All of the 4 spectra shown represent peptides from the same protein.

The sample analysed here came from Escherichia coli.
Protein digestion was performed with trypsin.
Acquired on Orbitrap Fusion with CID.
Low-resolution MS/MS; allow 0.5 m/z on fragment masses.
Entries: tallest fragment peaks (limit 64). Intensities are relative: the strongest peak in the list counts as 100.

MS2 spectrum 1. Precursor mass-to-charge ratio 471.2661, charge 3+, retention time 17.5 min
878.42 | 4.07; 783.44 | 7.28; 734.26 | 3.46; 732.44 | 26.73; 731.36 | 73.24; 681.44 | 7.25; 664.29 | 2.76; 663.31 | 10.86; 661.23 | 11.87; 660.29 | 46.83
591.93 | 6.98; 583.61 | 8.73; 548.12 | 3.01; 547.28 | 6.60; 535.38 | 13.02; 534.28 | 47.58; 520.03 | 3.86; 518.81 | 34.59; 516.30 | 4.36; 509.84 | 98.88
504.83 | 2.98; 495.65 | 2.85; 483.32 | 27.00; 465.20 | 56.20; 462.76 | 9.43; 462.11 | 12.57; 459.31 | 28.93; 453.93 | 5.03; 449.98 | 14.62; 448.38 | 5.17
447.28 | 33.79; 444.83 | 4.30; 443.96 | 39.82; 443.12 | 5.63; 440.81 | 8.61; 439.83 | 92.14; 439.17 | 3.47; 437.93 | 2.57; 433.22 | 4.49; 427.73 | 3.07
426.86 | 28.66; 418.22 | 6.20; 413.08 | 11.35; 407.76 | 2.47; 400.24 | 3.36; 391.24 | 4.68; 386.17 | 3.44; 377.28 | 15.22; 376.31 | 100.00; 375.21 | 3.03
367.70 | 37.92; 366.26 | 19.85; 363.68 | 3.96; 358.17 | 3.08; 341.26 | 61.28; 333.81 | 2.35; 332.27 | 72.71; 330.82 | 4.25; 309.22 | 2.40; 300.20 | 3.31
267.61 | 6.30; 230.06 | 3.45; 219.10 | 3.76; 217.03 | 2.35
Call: (+229.16)-ADMLAM(+15.99)SAK(+229.16) (0.99)
Explained peaks:
878.42 | 4.07 [b6]; 783.44 | 7.28 [n/a]; 734.26 | 3.46 [n/a]; 732.44 | 26.73 [b5 iso1]; 731.36 | 73.24 [b5]; 681.44 | 7.25 [y4]; 664.29 | 2.76 [n/a]; 663.31 | 10.86 [y4-H2O]; 661.23 | 11.87 [b4 iso1]; 660.29 | 46.83 [b4]
591.93 | 6.98 [n/a]; 583.61 | 8.73 [n/a]; 548.12 | 3.01 [b3 iso1]; 547.28 | 6.60 [b3]; 535.38 | 13.02 [y3 iso1]; 534.28 | 47.58 [y3]; 520.03 | 3.86 [n/a]; 518.81 | 34.59 [b8++]; 516.30 | 4.36 [y3-H2O]; 509.84 | 98.88 [b8-H2O++]
504.83 | 2.98 [n/a]; 495.65 | 2.85 [n/a]; 483.32 | 27.00 [b7++]; 465.20 | 56.20 [parent-H2O+++]; 462.76 | 9.43 [n/a]; 462.11 | 12.57 [n/a]; 459.31 | 28.93 [n/a]; 453.93 | 5.03 [n/a]; 449.98 | 14.62 [n/a]; 448.38 | 5.17 [y2 iso1]
447.28 | 33.79 [y2]; 444.83 | 4.30 [n/a]; 443.96 | 39.82 [n/a]; 443.12 | 5.63 [n/a]; 440.81 | 8.61 [n/a]; 439.83 | 92.14 [b6++]; 439.17 | 3.47 [n/a]; 437.93 | 2.57 [n/a]; 433.22 | 4.49 [y6++]; 427.73 | 3.07 [n/a]
426.86 | 28.66 [n/a]; 418.22 | 6.20 [n/a]; 413.08 | 11.35 [n/a]; 407.76 | 2.47 [n/a]; 400.24 | 3.36 [n/a]; 391.24 | 4.68 [n/a]; 386.17 | 3.44 [n/a]; 377.28 | 15.22 [y1 iso1]; 376.31 | 100.00 [y1]; 375.21 | 3.03 [n/a]
367.70 | 37.92 [n/a]; 366.26 | 19.85 [b5++]; 363.68 | 3.96 [n/a]; 358.17 | 3.08 [n/a]; 341.26 | 61.28 [y4++]; 333.81 | 2.35 [n/a]; 332.27 | 72.71 [n/a]; 330.82 | 4.25 [n/a]; 309.22 | 2.40 [n/a]; 300.20 | 3.31 [n/a]
267.61 | 6.30 [y3++]; 230.06 | 3.45 [n/a]; 219.10 | 3.76 [n/a]; 217.03 | 2.35 [n/a]

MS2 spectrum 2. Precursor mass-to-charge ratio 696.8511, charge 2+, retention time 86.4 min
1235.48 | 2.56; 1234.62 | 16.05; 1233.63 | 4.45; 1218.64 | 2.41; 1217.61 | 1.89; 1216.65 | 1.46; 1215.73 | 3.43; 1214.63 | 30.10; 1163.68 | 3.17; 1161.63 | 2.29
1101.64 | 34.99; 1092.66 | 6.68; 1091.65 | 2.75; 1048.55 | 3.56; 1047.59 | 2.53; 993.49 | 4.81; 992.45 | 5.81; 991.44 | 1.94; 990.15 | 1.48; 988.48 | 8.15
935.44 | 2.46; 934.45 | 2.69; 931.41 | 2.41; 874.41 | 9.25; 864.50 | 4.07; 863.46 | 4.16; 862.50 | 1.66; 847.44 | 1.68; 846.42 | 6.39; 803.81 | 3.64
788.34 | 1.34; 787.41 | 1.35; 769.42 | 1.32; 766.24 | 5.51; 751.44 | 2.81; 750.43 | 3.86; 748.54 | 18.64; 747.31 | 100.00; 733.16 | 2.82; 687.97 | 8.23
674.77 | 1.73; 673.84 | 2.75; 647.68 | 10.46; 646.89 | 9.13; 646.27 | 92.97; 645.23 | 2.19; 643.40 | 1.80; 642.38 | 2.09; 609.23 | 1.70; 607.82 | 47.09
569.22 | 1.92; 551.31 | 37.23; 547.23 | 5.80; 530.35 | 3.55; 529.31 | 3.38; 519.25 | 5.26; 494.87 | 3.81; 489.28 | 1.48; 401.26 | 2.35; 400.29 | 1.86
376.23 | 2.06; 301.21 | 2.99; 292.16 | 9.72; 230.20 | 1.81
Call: (+229.16)-DAMVPMGGLLC(+57.02) (0.99)
Explained peaks:
1235.48 | 2.56 [n/a]; 1234.62 | 16.05 [n/a]; 1233.63 | 4.45 [n/a]; 1218.64 | 2.41 [n/a]; 1217.61 | 1.89 [n/a]; 1216.65 | 1.46 [n/a]; 1215.73 | 3.43 [b10 iso1]; 1214.63 | 30.10 [b10]; 1163.68 | 3.17 [n/a]; 1161.63 | 2.29 [n/a]
1101.64 | 34.99 [b9]; 1092.66 | 6.68 [n/a]; 1091.65 | 2.75 [n/a]; 1048.55 | 3.56 [y10]; 1047.59 | 2.53 [n/a]; 993.49 | 4.81 [n/a]; 992.45 | 5.81 [n/a]; 991.44 | 1.94 [n/a]; 990.15 | 1.48 [n/a]; 988.48 | 8.15 [b8]
935.44 | 2.46 [n/a]; 934.45 | 2.69 [n/a]; 931.41 | 2.41 [b7]; 874.41 | 9.25 [b6]; 864.50 | 4.07 [n/a]; 863.46 | 4.16 [n/a]; 862.50 | 1.66 [n/a]; 847.44 | 1.68 [n/a]; 846.42 | 6.39 [n/a]; 803.81 | 3.64 [n/a]
788.34 | 1.34 [n/a]; 787.41 | 1.35 [n/a]; 769.42 | 1.32 [n/a]; 766.24 | 5.51 [n/a]; 751.44 | 2.81 [n/a]; 750.43 | 3.86 [n/a]; 748.54 | 18.64 [n/a]; 747.31 | 100.00 [y7]; 733.16 | 2.82 [n/a]; 687.97 | 8.23 [parent-H2O++]
674.77 | 1.73 [n/a]; 673.84 | 2.75 [n/a]; 647.68 | 10.46 [n/a]; 646.89 | 9.13 [n/a]; 646.27 | 92.97 [b4]; 645.23 | 2.19 [n/a]; 643.40 | 1.80 [n/a]; 642.38 | 2.09 [n/a]; 609.23 | 1.70 [n/a]; 607.82 | 47.09 [n/a]
569.22 | 1.92 [n/a]; 551.31 | 37.23 [n/a]; 547.23 | 5.80 [b3]; 530.35 | 3.55 [n/a]; 529.31 | 3.38 [b3-H2O]; 519.25 | 5.26 [n/a]; 494.87 | 3.81 [n/a]; 489.28 | 1.48 [n/a]; 401.26 | 2.35 [n/a]; 400.29 | 1.86 [n/a]
376.23 | 2.06 [n/a]; 301.21 | 2.99 [n/a]; 292.16 | 9.72 [y2]; 230.20 | 1.81 [n/a]

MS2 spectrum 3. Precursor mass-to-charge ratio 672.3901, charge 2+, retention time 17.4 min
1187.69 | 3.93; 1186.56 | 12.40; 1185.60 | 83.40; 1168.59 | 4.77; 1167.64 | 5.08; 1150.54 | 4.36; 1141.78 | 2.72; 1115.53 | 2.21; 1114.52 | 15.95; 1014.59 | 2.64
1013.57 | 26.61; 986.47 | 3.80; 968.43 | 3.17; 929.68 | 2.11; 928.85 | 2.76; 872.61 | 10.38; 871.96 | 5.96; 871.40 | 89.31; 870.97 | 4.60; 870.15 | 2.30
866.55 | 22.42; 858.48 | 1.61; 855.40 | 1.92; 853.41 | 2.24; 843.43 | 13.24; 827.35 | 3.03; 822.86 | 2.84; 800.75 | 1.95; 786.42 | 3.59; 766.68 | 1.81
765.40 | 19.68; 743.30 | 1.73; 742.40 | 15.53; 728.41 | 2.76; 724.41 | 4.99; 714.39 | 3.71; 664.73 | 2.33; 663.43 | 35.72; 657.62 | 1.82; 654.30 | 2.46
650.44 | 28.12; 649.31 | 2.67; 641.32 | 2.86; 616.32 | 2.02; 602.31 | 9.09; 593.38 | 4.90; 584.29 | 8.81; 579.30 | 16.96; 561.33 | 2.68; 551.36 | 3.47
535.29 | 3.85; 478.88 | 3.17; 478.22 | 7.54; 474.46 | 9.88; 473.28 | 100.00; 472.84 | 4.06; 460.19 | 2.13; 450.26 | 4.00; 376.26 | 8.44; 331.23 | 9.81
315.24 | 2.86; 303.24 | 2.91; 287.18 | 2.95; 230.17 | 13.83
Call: (+229.16)-TFTYEPK(+229.16) (0.99)
Explained peaks:
1187.69 | 3.93 [n/a]; 1186.56 | 12.40 [n/a]; 1185.60 | 83.40 [n/a]; 1168.59 | 4.77 [n/a]; 1167.64 | 5.08 [n/a]; 1150.54 | 4.36 [n/a]; 1141.78 | 2.72 [n/a]; 1115.53 | 2.21 [n/a]; 1114.52 | 15.95 [n/a]; 1014.59 | 2.64 [y6 iso1]
1013.57 | 26.61 [y6]; 986.47 | 3.80 [n/a]; 968.43 | 3.17 [b6]; 929.68 | 2.11 [n/a]; 928.85 | 2.76 [n/a]; 872.61 | 10.38 [n/a]; 871.96 | 5.96 [n/a]; 871.40 | 89.31 [b5]; 870.97 | 4.60 [n/a]; 870.15 | 2.30 [n/a]
866.55 | 22.42 [y5]; 858.48 | 1.61 [n/a]; 855.40 | 1.92 [n/a]; 853.41 | 2.24 [b5-H2O]; 843.43 | 13.24 [a5]; 827.35 | 3.03 [n/a]; 822.86 | 2.84 [n/a]; 800.75 | 1.95 [n/a]; 786.42 | 3.59 [n/a]; 766.68 | 1.81 [n/a]
765.40 | 19.68 [y4]; 743.30 | 1.73 [b4 iso1]; 742.40 | 15.53 [b4]; 728.41 | 2.76 [n/a]; 724.41 | 4.99 [b4-H2O]; 714.39 | 3.71 [a4]; 664.73 | 2.33 [n/a]; 663.43 | 35.72 [parent-H2O++]; 657.62 | 1.82 [n/a]; 654.30 | 2.46 [n/a]
650.44 | 28.12 [n/a]; 649.31 | 2.67 [n/a]; 641.32 | 2.86 [n/a]; 616.32 | 2.02 [n/a]; 602.31 | 9.09 [y3]; 593.38 | 4.90 [n/a]; 584.29 | 8.81 [y3-H2O]; 579.30 | 16.96 [b3]; 561.33 | 2.68 [b3-H2O]; 551.36 | 3.47 [a3]
535.29 | 3.85 [n/a]; 478.88 | 3.17 [n/a]; 478.22 | 7.54 [b2]; 474.46 | 9.88 [y2 iso1]; 473.28 | 100.00 [y2]; 472.84 | 4.06 [n/a]; 460.19 | 2.13 [b2-H2O]; 450.26 | 4.00 [a2]; 376.26 | 8.44 [y1]; 331.23 | 9.81 [b1]
315.24 | 2.86 [n/a]; 303.24 | 2.91 [a1]; 287.18 | 2.95 [n/a]; 230.17 | 13.83 [n/a]

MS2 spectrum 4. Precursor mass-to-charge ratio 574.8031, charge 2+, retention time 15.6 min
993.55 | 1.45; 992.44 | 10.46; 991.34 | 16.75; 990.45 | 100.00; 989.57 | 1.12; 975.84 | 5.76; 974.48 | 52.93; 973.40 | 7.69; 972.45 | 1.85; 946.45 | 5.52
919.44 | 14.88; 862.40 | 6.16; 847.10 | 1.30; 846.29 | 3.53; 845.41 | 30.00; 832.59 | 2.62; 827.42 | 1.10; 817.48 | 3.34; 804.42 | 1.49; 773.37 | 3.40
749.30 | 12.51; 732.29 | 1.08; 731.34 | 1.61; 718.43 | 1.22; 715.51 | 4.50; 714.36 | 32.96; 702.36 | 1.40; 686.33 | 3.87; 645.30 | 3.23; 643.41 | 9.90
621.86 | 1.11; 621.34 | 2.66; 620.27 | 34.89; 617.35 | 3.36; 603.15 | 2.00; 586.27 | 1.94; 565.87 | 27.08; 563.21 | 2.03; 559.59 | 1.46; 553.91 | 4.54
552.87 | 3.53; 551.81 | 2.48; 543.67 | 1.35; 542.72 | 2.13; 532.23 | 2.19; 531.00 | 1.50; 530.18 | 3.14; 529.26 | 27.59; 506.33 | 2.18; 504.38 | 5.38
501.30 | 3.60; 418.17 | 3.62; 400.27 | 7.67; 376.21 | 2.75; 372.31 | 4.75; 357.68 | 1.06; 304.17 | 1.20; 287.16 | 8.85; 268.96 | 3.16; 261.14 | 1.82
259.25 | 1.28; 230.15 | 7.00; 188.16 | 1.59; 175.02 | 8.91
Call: (+229.16)-GLEGGAMER (0.99)
Explained peaks:
993.55 | 1.45 [n/a]; 992.44 | 10.46 [n/a]; 991.34 | 16.75 [n/a]; 990.45 | 100.00 [n/a]; 989.57 | 1.12 [n/a]; 975.84 | 5.76 [n/a]; 974.48 | 52.93 [b8]; 973.40 | 7.69 [n/a]; 972.45 | 1.85 [n/a]; 946.45 | 5.52 [a8]
919.44 | 14.88 [n/a]; 862.40 | 6.16 [y8]; 847.10 | 1.30 [n/a]; 846.29 | 3.53 [b7 iso1]; 845.41 | 30.00 [b7]; 832.59 | 2.62 [n/a]; 827.42 | 1.10 [n/a]; 817.48 | 3.34 [a7]; 804.42 | 1.49 [n/a]; 773.37 | 3.40 [n/a]
749.30 | 12.51 [y7]; 732.29 | 1.08 [n/a]; 731.34 | 1.61 [n/a]; 718.43 | 1.22 [n/a]; 715.51 | 4.50 [b6 iso1]; 714.36 | 32.96 [b6]; 702.36 | 1.40 [n/a]; 686.33 | 3.87 [n/a]; 645.30 | 3.23 [n/a]; 643.41 | 9.90 [b5]
621.86 | 1.11 [n/a]; 621.34 | 2.66 [y6 iso1]; 620.27 | 34.89 [y6]; 617.35 | 3.36 [n/a]; 603.15 | 2.00 [n/a]; 586.27 | 1.94 [b4]; 565.87 | 27.08 [parent-H2O++]; 563.21 | 2.03 [y5]; 559.59 | 1.46 [n/a]; 553.91 | 4.54 [n/a]
552.87 | 3.53 [n/a]; 551.81 | 2.48 [n/a]; 543.67 | 1.35 [n/a]; 542.72 | 2.13 [n/a]; 532.23 | 2.19 [n/a]; 531.00 | 1.50 [n/a]; 530.18 | 3.14 [b3 iso1]; 529.26 | 27.59 [b3]; 506.33 | 2.18 [y4]; 504.38 | 5.38 [n/a]
501.30 | 3.60 [a3]; 418.17 | 3.62 [y3-NH3]; 400.27 | 7.67 [b2]; 376.21 | 2.75 [n/a]; 372.31 | 4.75 [a2]; 357.68 | 1.06 [n/a]; 304.17 | 1.20 [y2]; 287.16 | 8.85 [b1]; 268.96 | 3.16 [n/a]; 261.14 | 1.82 [n/a]
259.25 | 1.28 [n/a]; 230.15 | 7.00 [n/a]; 188.16 | 1.59 [n/a]; 175.02 | 8.91 [y1]

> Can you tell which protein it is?
Tryptophanase (tnaA, Q8XB34).

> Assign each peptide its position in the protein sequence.
ADMLAMSAK (261-269), DAMVPMGGLLC (271-281), GLEGGAMER (309-317), TFTYEPK (453-459).

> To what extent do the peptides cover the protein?
covered=36; length=471 residues; coverage=8%